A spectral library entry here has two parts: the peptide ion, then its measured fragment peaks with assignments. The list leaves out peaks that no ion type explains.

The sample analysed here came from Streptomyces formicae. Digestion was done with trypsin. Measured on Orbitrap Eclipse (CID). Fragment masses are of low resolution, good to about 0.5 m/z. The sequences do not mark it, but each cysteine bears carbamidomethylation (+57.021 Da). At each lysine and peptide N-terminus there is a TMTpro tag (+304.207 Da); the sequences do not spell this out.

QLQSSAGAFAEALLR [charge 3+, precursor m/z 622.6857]
  Masse 288.21 Int. 330 <y2>
  Masse 381.25 Int. 110 <b4++>
  Masse 401.35 Int. 225 <y3>
  Masse 460.33 Int. 128 <b6++>
  Masse 472.39 Int. 205 <y4>
  Masse 488.94 Int. 735 <b7++>
  Masse 524.41 Int. 999 <b8++>
  Masse 597.80 Int. 402 <b9++>
  Masse 601.45 Int. 376 <y5>
  Masse 633.40 Int. 153 <b10++>
  Masse 672.45 Int. 549 <y6>
  Masse 673.42 Int. 115 <y6 isotope>
  Masse 674.41 Int. 198 <b3>
  Masse 698.07 Int. 312 <b11++>
  Masse 733.42 Int. 597 <b12++>
  Masse 789.96 Int. 622 <b13++>
  Masse 819.55 Int. 458 <y7>
  Masse 820.53 Int. 138 <y7 isotope>
  Masse 846.48 Int. 316 <b14++>
  Masse 890.53 Int. 102 <y8>
  Masse 947.58 Int. 383 <y9>
  Masse 948.55 Int. 163 <y9 isotope>
  Masse 1047.62 Int. 104 <b8>
Confidence: secure

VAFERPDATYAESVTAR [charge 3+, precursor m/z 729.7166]
  Masse 454.21 Int. 177 <b5++>
  Masse 533.30 Int. 172 <y5>
  Masse 560.36 Int. 999 <b7++>
  Masse 622.44 Int. 80 <b3>
  Masse 715.37 Int. 98 <y7-H2O>
  Masse 718.91 Int. 185 <y13++ or b10-H2O++>
  Masse 751.52 Int. 117 <b4>
  Masse 827.90 Int. 233 <b12++>
  Masse 871.41 Int. 89 <b13++>
  Masse 890.53 Int. 109 <b5-NH3>
  Masse 892.50 Int. 152 <y16++>
  Masse 962.51 Int. 88 <b15-H2O++>
  Masse 979.52 Int. 94 <y9-H2O>
  Masse 997.54 Int. 76 <y9>
  Masse 998.07 Int. 127 <b16-H2O++>
  Masse 1068.57 Int. 695 <y10>
  Masse 1069.53 Int. 200 <y10 isotope>
  Masse 1280.66 Int. 162 <y12>
  Masse 1281.60 Int. 62 <y12 isotope>
Confidence: secure